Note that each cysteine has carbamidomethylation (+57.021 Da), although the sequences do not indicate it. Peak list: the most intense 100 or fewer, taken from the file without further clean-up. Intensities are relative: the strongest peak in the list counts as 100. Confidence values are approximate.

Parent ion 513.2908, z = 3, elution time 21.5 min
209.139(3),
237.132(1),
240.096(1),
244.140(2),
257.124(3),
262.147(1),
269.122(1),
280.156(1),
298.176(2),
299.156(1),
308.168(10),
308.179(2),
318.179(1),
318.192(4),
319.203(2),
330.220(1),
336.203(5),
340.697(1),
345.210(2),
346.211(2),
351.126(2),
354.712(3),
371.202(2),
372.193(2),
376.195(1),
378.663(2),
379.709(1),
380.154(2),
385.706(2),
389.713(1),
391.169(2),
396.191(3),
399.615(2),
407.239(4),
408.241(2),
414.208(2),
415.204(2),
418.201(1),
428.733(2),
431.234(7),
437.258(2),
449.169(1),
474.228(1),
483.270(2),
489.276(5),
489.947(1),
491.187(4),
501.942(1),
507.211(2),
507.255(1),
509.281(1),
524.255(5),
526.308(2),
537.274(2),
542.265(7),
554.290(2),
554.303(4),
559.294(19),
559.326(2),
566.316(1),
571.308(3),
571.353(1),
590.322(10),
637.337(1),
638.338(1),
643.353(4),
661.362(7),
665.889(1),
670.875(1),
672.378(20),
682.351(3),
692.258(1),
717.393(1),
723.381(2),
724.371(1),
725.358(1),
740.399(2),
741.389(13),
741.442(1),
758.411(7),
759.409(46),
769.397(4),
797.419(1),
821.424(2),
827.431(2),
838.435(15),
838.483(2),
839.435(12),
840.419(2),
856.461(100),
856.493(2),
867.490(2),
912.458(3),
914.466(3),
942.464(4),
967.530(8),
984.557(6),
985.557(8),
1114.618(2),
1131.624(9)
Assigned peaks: y7 = 856.46, y6 = 759.41, y5 = 672.38, y4 = 559.29, b3 = 308.17, y9 = 1131.62, y8-NH3 = 967.53, y3 = 431.23, y4-NH3 = 542.27, y8 = 984.56, int. HVV = 336.20, b5 = 554.30, b4 = 407.24, int. HV-CO = 209.14, int. PSLQQQ = 682.35, int. QQ = 257.12, y3-NH3 = 414.21, b4 M+1 = 408.24, int. HVVF = 483.27, y7²⁺ = 428.73, int. PSL = 298.18, y6-H2O²⁺ = 371.20, int. PSLQQ = 554.29, int. VVF = 346.21, y9²⁺ = 566.32, int. HV = 237.13
Peptide call: AHVVFKPSLQQQR (secure, 99%)
Modifications: none
Calculated mass: 1536.8525 Da
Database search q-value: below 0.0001
Residues the ladder does not order: A1-V3, Q11-R13

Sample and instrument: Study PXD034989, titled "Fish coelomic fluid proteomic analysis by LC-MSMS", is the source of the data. Proteolysis was carried out with trypsin. Measured on timsTOF Pro.